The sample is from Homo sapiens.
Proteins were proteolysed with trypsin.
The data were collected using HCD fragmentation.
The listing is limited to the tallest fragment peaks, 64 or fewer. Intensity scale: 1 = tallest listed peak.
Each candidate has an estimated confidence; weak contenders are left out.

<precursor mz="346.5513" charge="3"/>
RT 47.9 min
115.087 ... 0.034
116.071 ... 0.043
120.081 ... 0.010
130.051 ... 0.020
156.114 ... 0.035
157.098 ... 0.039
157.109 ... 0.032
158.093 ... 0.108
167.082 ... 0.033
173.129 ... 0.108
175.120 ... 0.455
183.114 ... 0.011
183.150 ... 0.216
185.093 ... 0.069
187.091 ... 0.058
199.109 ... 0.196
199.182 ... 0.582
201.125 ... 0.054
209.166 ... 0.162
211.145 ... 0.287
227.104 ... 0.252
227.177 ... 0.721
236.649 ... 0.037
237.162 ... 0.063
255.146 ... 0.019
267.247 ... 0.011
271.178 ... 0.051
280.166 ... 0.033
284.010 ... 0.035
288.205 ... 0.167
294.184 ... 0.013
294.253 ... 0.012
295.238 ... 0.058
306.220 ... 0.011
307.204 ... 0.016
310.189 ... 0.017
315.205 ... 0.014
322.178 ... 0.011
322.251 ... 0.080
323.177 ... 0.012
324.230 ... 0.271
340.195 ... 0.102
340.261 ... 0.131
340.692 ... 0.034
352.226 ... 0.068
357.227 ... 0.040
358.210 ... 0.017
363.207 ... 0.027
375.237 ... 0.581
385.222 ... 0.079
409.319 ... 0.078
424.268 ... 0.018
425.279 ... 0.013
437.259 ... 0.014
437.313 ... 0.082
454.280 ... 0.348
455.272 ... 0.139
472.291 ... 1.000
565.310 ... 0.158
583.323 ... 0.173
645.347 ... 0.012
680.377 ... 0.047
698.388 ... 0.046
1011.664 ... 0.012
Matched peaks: y1 +R 175.120; y2 +I 288.205; y3 +S 375.237; y4 +P 472.291; y4^2 236.649; y6 +PE 698.388; b2 +IL 227.177; b3 +L 340.261; b4 +P 437.313; y1-H2O 157.109; y1-NH3 158.093; y2-NH3 271.178; y3-H2O 357.227; y3-NH3 358.210; y4-H2O 454.280; y5-H2O 583.323; y6-H2O 680.377; y6-H2O^2 340.692; b2-H2O 209.166; b3-H2O 322.251; a2 199.182; a4 409.319; internal-PS-CO 157.098; internal-PS-H2O 167.082; internal-SI-CO 173.129; internal-SI-H2O 183.114; internal-LP-CO 183.150; internal-PS 185.093; internal-PE-CO 199.109; internal-SI 201.125; internal-LP 211.145; internal-PE 227.104; internal-LLP 324.230
Peptide: ILLPEPSIR
Chance of being right: 99%
Theoretical neutral mass: 1036.6281 Da | Error: +3.8 ppm | Explained intensity: 85% | Species: Homo sapiens | Neutral mass: 1036.632 Da | Residues whose order the peaks leave open: none